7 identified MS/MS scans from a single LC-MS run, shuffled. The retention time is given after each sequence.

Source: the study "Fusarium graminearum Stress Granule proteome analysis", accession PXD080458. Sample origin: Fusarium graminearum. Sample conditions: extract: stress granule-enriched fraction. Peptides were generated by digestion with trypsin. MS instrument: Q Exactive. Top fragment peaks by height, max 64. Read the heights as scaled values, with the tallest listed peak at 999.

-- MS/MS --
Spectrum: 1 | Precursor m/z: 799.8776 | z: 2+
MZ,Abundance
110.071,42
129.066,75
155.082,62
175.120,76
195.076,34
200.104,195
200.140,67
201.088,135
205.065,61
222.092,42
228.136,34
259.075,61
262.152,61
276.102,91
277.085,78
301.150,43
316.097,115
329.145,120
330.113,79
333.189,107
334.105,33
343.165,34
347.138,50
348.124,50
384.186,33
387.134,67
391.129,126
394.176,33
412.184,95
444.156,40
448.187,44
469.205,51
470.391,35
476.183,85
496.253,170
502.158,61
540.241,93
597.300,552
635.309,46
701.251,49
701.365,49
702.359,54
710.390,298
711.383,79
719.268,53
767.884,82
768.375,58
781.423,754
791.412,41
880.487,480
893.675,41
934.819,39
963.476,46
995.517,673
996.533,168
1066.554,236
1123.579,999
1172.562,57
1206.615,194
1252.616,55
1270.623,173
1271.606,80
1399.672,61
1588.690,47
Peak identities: y(1) = 175.120 | y(2) = 262.152 | y(3) = 333.189 | y(4) = 496.253 | y(5) = 597.300 | y(6) = 710.390 | y(7) = 781.423 | y(8) = 880.487 | y(9) = 995.517 | y(10) = 1066.554 | y(11) = 1123.579 | y(12) = 1270.623 | b(2) = 129.066 | b(3) = 200.104 | b(4) = 329.145 | b(5) = 476.183 | b(8) = 719.268 | y(12)-CH4SO = 1206.615 | b(5)-CH4SO = 412.184 | b(6)-CH4SO = 469.205 | b(7)-CH4SO = 540.241 | b(8)-H2O = 701.251 | a(4) = 301.150 | a(5) = 448.187 | parent-CH4SO++ = 767.884 | AE internal = 201.088 | M(+15.99)G internal = 205.065 | EM(+15.99)-H2O internal = 259.075 | M(+15.99)GA internal = 276.102 | EM(+15.99) internal = 277.085 | AEM(+15.99)-H2O internal = 330.113 | GADV internal = 343.165 | AEM(+15.99) internal = 348.124 | M(+15.99)GAD internal = 391.129
Likeliest peptide: GAAEM(+15.99)GADVAITYASR, 99%
Elution time: 34.9 minutes

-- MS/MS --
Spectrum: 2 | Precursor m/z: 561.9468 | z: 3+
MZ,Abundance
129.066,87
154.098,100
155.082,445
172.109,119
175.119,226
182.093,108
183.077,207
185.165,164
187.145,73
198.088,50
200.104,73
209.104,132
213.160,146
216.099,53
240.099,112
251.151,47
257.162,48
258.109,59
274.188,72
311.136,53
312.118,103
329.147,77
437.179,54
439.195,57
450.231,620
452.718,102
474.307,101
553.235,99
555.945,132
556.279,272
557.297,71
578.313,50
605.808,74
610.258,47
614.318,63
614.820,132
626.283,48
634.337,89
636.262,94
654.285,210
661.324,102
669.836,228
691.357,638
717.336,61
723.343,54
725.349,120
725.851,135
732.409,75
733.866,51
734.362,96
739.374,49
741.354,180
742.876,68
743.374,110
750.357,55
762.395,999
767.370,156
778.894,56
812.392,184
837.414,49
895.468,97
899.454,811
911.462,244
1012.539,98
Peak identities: y(1) = 175.119 | y(2) = 274.188 | y(4) = 474.307 | y(5) = 634.337 | y(6) = 691.357 | y(7) = 762.395 | y(8) = 899.454 | y(8)++ = 450.231 | y(9) = 1012.539 | y(10)++ = 557.297 | y(11)++ = 614.318 | y(13)++ = 742.876 | b(2) = 200.104 | b(3) = 329.147 | y(2)-NH3 = 257.162 | y(11)-NH3++ = 605.808 | y(12)-NH3++ = 669.836 | y(13)-H2O++ = 733.866 | y(13)-NH3++ = 734.362 | b(2)-H2O = 182.093 | b(2)-NH3 = 183.077 | b(3)-H2O = 311.136 | b(3)-NH3 = 312.118 | b(4)-H2O = 439.195 | b(5)-H2O = 553.235 | b(6)-H2O = 654.285 | b(7)-H2O = 767.370 | b(8)-H2O++ = 452.718 | a(2) = 172.109 | parent-H2O+++ = 555.945 | AG internal = 129.066 | LV-CO internal = 185.165 | NT-H2O internal = 198.088 | HA internal = 209.104 | LV internal = 213.160 | NT internal = 216.099 | EQ-H2O internal = 240.099 | IH internal = 251.151 | EQ internal = 258.109 | y(13)++ iso1 = 743.374
Likeliest peptide: QAEQNTIHAGC(+57.02)SLVR, 99%
Elution time: 25.6 minutes

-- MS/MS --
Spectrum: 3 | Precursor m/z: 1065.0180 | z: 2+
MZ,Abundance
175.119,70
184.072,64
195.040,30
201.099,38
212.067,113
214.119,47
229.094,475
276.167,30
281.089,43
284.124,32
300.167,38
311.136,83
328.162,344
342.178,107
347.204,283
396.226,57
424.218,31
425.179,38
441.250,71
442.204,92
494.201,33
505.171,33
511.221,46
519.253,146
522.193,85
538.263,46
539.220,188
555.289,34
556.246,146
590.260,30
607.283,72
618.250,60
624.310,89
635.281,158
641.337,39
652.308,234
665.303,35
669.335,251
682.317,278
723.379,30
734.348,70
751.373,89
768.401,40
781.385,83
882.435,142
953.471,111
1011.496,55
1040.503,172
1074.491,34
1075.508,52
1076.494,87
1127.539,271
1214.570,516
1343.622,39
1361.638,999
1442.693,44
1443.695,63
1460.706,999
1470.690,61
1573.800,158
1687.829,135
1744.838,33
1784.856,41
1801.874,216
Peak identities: y(1) = 175.119 | y(2) = 276.167 | y(3) = 347.204 | y(5) = 519.253 | y(6) = 682.317 | y(7) = 781.385 | y(8) = 882.435 | y(9) = 953.471 | y(10) = 1040.503 | y(11) = 1127.539 | y(12) = 1214.570 | y(13) = 1361.638 | y(14) = 1460.706 | y(15) = 1573.800 | y(16) = 1687.829 | y(17) = 1801.874 | b(2) = 229.094 | b(3) = 328.162 | b(4) = 442.204 | b(5) = 556.246 | b(6) = 669.335 | b(7) = 768.401 | y(13)-H2O = 1343.622 | y(14)-H2O = 1442.693 | y(17)-NH3 = 1784.856 | b(2)-NH3 = 212.067 | b(3)-NH3 = 311.136 | b(4)-NH3 = 425.179 | b(5)-NH3 = 539.220 | b(6)-NH3 = 652.308 | b(7)-NH3 = 751.373 | a(2) = 201.099 | a(3) = 300.167 | a(6) = 641.337 | NV internal = 214.119 | NNI internal = 342.178 | VNNI internal = 441.250 | y(14)-H2O iso1 = 1443.695
Likeliest peptide: NNVNNIVFSSSATVYGDATR, 99%
Elution time: 46.3 minutes

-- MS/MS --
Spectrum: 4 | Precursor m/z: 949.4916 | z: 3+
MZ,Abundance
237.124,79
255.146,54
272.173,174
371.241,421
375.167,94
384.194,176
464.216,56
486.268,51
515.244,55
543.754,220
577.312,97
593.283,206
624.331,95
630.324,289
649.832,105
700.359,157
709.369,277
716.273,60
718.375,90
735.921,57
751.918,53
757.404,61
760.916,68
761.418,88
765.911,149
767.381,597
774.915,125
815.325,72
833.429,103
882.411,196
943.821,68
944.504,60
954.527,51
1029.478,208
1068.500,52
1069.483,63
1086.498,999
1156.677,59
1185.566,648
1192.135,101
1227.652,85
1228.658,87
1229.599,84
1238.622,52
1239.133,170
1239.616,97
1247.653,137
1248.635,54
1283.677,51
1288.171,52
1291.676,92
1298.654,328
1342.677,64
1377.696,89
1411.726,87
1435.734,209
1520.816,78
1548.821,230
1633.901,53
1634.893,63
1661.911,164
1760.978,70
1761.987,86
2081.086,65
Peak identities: y(2) = 272.173 | y(3) = 371.241 | y(4) = 486.268 | y(6) = 630.324 | y(7) = 767.381 | y(7)++ = 384.194 | y(8) = 882.411 | y(9) = 1029.478 | y(9)++ = 515.244 | y(10) = 1086.498 | y(10)++ = 543.754 | y(11) = 1185.566 | y(11)++ = 593.283 | y(12) = 1298.654 | y(12)++ = 649.832 | y(13) = 1411.726 | y(23)++ = 1192.135 | y(24)++ = 1227.652 | y(25)++ = 1291.676 | b(4) = 464.216 | b(8) = 833.429 | b(12) = 1247.653 | b(12)++ = 624.331 | b(14) = 1435.734 | b(14)++ = 718.375 | b(15) = 1548.821 | b(15)++ = 774.915 | b(16) = 1661.911 | b(17) = 1760.978 | b(24)++ = 1238.622 | y(2)-NH3 = 255.146 | y(10)-H2O = 1068.500 | y(10)-NH3 = 1069.483 | b(3)-H2O = 375.167 | b(14)-H2O++ = 709.369 | b(15)-H2O++ = 765.911 | a(2) = 237.124 | a(16) = 1633.901 | parent-NH3+++ = 943.821 | a(16) iso1 = 1634.893 | b(17) iso1 = 1761.987
Likeliest peptide: YTQAGGVRPFGISTLIVGFDHGSDVPR, 99%
Elution time: 58.3 minutes

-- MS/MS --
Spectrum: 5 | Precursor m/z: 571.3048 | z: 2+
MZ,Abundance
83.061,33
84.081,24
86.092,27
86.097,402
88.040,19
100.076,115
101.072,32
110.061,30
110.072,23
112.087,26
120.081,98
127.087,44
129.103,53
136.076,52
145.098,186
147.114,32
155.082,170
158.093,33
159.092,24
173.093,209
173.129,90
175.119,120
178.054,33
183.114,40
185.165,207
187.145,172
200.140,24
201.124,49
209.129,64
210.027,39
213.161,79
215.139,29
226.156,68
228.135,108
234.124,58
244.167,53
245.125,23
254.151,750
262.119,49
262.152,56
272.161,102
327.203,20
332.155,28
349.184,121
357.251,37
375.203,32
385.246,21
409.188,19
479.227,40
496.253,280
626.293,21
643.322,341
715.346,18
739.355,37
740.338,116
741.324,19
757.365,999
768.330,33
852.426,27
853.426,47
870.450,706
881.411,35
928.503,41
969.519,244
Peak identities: y(1) = 175.119 | y(2) = 262.152 | y(3) = 349.184 | y(4) = 496.253 | y(5) = 643.322 | y(6) = 757.365 | y(7) = 870.450 | y(8) = 969.519 | b(2) = 173.093 | b(3) = 272.161 | b(4) = 385.246 | y(1)-NH3 = 158.093 | y(2)-NH3 = 245.125 | y(3)-NH3 = 332.155 | y(4)-NH3 = 479.227 | y(5)-NH3 = 626.293 | y(6)-H2O = 739.355 | y(6)-NH3 = 740.338 | y(7)-NH3 = 853.426 | b(2)-H2O = 155.082 | b(3)-H2O = 254.151 | a(2) = 145.098 | a(3) = 244.167 | a(4) = 357.251 | TV-CO internal = 173.129 | TV-H2O internal = 183.114 | VI-CO internal = 185.165 | IN-CO internal = 200.140 | TV internal = 201.124 | VI internal = 213.161 | IN internal = 228.135 | NF-CO internal = 234.124 | NF internal = 262.119 | VIN internal = 327.203 | INF internal = 375.203 | NFF internal = 409.188 | Imm-L/I = 86.097 | Imm-R-NH3 = 112.087 | Imm-F = 120.081
Likeliest peptide: ATVINFFSSR, 99%
Elution time: 50.5 minutes

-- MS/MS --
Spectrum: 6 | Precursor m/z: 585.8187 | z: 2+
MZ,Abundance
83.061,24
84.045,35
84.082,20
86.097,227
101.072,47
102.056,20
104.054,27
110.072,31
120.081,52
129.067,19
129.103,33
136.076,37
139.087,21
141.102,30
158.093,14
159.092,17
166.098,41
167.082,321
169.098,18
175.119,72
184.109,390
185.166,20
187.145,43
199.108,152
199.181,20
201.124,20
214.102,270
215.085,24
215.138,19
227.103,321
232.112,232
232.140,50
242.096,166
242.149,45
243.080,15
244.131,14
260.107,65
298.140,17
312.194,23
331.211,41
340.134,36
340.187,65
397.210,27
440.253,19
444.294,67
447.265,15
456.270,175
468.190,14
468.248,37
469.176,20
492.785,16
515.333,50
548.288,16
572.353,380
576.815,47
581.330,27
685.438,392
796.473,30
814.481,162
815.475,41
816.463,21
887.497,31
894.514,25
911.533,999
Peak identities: y(1) = 175.119 | y(2) = 232.140 | y(3) = 331.211 | y(4) = 444.294 | y(5) = 515.333 | y(6) = 572.353 | y(7) = 685.438 | y(8) = 814.481 | y(9) = 911.533 | y(9)++ = 456.270 | b(2) = 260.107 | y(1)-NH3 = 158.093 | y(8)-H2O = 796.473 | y(9)-NH3 = 894.514 | y(9)-H2O++ = 447.265 | b(2)-H2O = 242.096 | b(2)-NH3 = 243.080 | b(3)-NH3 = 340.134 | b(4)-H2O = 468.190 | b(4)-NH3 = 469.176 | a(1) = 101.072 | a(2) = 232.112 | parent-H2O++ = 576.815 | GA internal = 129.067 | PE-CO internal = 199.108 | PE internal = 227.103 | LGA internal = 242.149 | PEL internal = 340.187 | PELG internal = 397.210 | PELGA internal = 468.248 | PELGAL internal = 581.330 | Imm-E-H2O = 84.045 | Imm-L/I = 86.097 | Imm-E = 102.056 | Imm-M = 104.054
Likeliest peptide: QMPELGALVGR, 99%
Elution time: 47.7 minutes

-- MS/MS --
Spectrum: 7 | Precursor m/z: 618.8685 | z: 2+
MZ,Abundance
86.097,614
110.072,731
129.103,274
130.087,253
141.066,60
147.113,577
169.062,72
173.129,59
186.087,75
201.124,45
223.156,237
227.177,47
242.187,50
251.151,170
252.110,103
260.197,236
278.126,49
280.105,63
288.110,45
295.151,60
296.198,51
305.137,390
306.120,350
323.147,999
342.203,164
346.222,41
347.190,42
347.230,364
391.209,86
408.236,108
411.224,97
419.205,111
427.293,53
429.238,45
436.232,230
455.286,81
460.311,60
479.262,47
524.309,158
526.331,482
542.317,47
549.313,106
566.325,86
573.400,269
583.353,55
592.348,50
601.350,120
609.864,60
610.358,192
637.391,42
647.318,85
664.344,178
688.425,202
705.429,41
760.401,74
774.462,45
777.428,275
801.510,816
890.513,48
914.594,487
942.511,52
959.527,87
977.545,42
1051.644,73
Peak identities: y(1) = 147.113 | y(2) = 260.197 | y(3) = 347.230 | y(4) = 460.311 | y(5) = 573.400 | y(6) = 688.425 | y(7) = 801.510 | y(8) = 914.594 | y(9)++ = 526.331 | y(10)++ = 583.353 | b(2) = 186.087 | b(3) = 323.147 | b(4) = 436.232 | b(5) = 549.313 | b(6) = 664.344 | b(7) = 777.428 | b(8) = 890.513 | b(9) = 977.545 | y(1)-H2O = 129.103 | y(1)-NH3 = 130.087 | y(2)-H2O = 242.187 | b(2)-NH3 = 169.062 | b(3)-H2O = 305.137 | b(3)-NH3 = 306.120 | b(4)-NH3 = 419.205 | b(6)-NH3 = 647.318 | b(7)-NH3 = 760.401 | b(9)-H2O = 959.527 | a(3) = 295.151 | a(4) = 408.236 | parent-H2O++ = 609.864 | parent-NH3++ = 610.358 | LS-CO internal = 173.129 | LS internal = 201.124 | HI-CO internal = 223.156 | IL internal = 227.177 | HI internal = 251.151 | NH internal = 252.110 | ILD internal = 342.203 | LLSL internal = 427.293 | DLLS internal = 429.238 | ILDL internal = 455.286 | HILD internal = 479.262 | Imm-L/I = 86.097 | Imm-H = 110.072
Likeliest peptide: ANHILDLLSLK, 99%
Elution time: 54.3 minutes